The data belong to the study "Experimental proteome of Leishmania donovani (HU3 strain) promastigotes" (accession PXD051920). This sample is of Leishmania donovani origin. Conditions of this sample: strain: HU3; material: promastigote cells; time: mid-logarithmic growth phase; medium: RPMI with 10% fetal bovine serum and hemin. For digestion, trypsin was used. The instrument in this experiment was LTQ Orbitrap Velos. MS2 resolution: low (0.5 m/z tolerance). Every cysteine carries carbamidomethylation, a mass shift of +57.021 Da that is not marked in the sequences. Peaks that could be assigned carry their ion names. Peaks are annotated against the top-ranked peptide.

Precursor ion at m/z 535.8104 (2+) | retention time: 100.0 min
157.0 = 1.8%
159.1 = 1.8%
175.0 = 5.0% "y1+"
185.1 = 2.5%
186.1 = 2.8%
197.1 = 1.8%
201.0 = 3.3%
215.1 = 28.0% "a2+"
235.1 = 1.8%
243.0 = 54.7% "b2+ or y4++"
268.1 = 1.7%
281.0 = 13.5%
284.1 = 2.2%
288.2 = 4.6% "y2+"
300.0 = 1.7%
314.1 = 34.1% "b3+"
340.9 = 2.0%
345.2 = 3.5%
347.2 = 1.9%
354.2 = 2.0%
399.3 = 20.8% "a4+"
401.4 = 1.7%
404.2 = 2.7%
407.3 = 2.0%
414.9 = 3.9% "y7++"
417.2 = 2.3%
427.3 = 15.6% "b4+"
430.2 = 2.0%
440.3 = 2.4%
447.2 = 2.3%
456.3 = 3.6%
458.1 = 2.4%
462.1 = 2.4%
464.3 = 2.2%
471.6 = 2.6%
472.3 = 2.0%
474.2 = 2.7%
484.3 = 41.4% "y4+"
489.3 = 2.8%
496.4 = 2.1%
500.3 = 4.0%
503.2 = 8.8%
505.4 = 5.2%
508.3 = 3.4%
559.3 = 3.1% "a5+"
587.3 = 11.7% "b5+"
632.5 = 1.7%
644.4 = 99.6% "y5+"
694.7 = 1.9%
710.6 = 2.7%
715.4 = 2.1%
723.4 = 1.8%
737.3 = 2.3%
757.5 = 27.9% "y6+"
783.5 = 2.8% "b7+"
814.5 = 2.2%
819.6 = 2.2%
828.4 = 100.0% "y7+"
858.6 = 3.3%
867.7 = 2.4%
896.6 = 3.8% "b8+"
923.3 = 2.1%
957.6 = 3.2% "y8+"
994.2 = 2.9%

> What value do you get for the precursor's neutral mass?
The m/z less the proton mass (1.00728), all multiplied by 2, is 1069.606 Da.

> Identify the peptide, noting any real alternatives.
IEAICPVLR
Probability: 0.99
Other candidates: none